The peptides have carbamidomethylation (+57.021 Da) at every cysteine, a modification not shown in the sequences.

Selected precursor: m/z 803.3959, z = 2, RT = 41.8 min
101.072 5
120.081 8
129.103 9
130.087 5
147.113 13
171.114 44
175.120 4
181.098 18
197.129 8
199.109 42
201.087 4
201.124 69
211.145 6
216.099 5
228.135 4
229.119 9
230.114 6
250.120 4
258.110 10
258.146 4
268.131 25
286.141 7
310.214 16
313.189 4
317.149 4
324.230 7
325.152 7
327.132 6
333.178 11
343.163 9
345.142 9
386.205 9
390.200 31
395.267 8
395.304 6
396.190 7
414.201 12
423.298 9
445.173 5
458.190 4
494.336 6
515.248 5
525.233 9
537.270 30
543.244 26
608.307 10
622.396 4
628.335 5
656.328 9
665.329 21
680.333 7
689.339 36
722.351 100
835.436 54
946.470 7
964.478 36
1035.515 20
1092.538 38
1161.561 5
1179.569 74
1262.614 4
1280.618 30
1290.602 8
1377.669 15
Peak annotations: 147.11 = y1 +K | 333.18 = y3 +GE | 390.20 = y4 +G | 537.27 = y5 +F | 608.31 = y6 +A | 665.33 = y7 +G | 722.35 = y8 +G | 835.44 = y9 +I | 964.48 = y10 +E | 1035.52 = y11 +A | 1092.54 = y12 +G | 1179.57 = y13 +S | 1280.62 = y14 +T | 1377.67 = y15 +P | 689.34 = y15^2+ | 229.12 = b2 +N(deam)I | 129.10 = y1-H2O | 130.09 = y1-NH3 | 258.15 = y2-H2O | 946.47 = y10-H2O | 1161.56 = y13-H2O | 1262.61 = y14-H2O | 680.33 = y15-H2O^2+ | 201.12 = a2 | 171.11 = int(IG) | 181.10 = int(PT-H2O) | 199.11 = int(PT) | 201.09 = int(AE) | 211.15 = int(IP) | 216.10 = int(SGA) | 228.14 = int(IGG) | 258.11 = int(GAE) | 268.13 = int(PTS-H2O) | 286.14 = int(PTS) | 317.15 = int(TSGA) | 343.16 = int(PTSG) | 345.14 = int(SGAE) | 414.20 = int(PTSGA) | 543.24 = int(PTSGAE) | 120.08 = F immonium
Best hit: N(deam)IPTSGAEIGGAFGGEK
Confidence in the match: 98%
Formula: C69H108N18O26; Share of listed intensity explained: 85%; Bonds covered: 14 of 16; Protein's organism: Homo sapiens; Residues the ladder does not order: N1-I2, G15-E16

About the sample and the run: Biological source: Homo sapiens. Experimental condition: clinical group: histologically normal; time: adult; material: liver; extract: basic reversed-phase peptide fractionation; method: basic reversed-phase fractionation, LTQ Orbitrap Velos; fraction: 03. Precursor fragmentation: HCD.